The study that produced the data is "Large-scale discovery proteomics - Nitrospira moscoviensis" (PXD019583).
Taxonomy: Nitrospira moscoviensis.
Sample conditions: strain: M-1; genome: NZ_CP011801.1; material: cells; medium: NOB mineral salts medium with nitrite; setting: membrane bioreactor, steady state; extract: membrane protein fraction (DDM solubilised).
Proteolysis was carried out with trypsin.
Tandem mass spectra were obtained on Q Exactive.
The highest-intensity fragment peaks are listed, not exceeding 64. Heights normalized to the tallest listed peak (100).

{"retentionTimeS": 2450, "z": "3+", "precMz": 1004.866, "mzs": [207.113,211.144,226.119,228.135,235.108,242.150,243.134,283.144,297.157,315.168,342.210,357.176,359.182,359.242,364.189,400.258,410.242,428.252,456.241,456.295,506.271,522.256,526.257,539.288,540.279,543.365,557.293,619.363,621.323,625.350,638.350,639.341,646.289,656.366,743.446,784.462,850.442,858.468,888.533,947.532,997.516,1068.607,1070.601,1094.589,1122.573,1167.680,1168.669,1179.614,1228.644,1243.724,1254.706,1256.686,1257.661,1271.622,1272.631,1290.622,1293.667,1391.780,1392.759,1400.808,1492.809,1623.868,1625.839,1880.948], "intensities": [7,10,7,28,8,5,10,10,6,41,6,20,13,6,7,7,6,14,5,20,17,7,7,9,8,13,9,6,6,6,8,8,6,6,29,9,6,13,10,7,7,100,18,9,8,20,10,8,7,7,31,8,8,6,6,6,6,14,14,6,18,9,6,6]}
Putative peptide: SLNLEVISYLEQMTHSVPIDAEALLAR (99%)
Modifications: none | Share of listed intensity explained: 63% | Protein match: Antitoxin FitA-like ribbon-helix-helix domain-containing protein (NITMOv2_4860, A0A0K2GJU7) | Location: 27-53 | Neutral mass: 3011.576 Da | Residues the ladder does not order: S1-N3, S8-Y9, E11-Q12, P18-I19, A21-E22, A23-L24, L25-R27
Peak identities:
211.14 → internal PI
228.14 → internal LN
243.13 → internal LE
297.16 → b3-18
315.17 → b3
342.21 → y3-17
357.18 → internal NLE
359.24 → y3
364.19 → internal ISY
400.26 → a4
410.24 → b4-18
428.25 → b4
526.26 → internal PIDAE
539.29 → b5-18
543.37 → y5
557.29 → b5
638.35 → b6-18
639.34 → b6-17
656.37 → b6
743.45 → y7
858.47 → y8
997.52 → y18^2
1068.61 → y10
1122.57 → y20^2
1167.68 → y11
1228.64 → y22^2
1254.71 → y12
1391.78 → y13
1492.81 → y14
1623.87 → y15
1880.95 → y17